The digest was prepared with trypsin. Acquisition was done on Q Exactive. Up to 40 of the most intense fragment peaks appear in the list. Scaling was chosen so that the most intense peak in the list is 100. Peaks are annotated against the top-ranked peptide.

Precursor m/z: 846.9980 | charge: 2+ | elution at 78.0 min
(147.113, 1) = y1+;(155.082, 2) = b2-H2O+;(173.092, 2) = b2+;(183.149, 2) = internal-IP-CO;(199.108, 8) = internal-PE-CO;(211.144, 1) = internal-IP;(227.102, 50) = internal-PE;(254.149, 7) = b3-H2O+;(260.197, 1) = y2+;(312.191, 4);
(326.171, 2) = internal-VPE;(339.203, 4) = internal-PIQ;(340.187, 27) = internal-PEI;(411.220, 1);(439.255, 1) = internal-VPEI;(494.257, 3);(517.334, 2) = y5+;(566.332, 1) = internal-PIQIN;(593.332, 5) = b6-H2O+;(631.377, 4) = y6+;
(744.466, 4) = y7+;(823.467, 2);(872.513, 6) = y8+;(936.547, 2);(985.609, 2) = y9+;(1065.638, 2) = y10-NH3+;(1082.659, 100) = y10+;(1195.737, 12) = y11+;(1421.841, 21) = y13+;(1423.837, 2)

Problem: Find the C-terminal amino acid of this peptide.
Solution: Lysine [K].

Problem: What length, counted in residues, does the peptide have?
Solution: It has 16 residues.

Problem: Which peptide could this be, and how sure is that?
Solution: ATVPEIPIQINSGLLK
Reliability: very high
Close rivals: none in contention